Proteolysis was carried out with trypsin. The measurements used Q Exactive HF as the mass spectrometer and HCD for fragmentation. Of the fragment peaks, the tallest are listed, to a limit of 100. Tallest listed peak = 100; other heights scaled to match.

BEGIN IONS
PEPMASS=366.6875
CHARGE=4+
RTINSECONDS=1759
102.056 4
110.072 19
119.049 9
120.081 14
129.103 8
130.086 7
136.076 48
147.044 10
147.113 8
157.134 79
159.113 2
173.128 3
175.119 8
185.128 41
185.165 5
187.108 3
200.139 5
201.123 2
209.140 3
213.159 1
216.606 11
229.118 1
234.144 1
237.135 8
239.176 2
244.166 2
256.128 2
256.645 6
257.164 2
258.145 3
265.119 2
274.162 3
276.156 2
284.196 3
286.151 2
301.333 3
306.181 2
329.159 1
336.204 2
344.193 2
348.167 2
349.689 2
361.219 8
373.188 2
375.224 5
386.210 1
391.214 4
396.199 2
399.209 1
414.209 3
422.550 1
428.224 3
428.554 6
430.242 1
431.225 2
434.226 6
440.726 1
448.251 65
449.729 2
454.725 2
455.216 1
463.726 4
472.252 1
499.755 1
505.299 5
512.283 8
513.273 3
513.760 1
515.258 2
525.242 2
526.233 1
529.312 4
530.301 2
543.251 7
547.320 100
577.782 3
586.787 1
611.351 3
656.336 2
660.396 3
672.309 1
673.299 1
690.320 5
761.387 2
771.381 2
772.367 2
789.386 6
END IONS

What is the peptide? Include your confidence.
1) YERQEFVHVEK (99%)

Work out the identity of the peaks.
102.056,imm E
110.072,imm H
120.081,imm F
129.103,y1-H2O
130.086,y1-NH3
136.076,imm Y
147.113,y1
256.645,y4^2
258.145,y2-H2O
265.119,a2
276.156,y2
306.181,y5^2
336.204,internal VHV
375.224,y3
391.214,y9^3
396.199,internal ERQ-H2O
414.209,internal ERQ
434.226,y10^3
499.755,y8-NH3^2
512.283,y4
543.251,internal ERQE
611.351,y5

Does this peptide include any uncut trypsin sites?
Yes: after R3 (1 in all).

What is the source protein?
ArfGAP with dual PH domains 1 (Adap1, E9PY16), residues 113 to 123.

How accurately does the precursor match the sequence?
+0.3 ppm, based on a calculated m/z of 366.6874.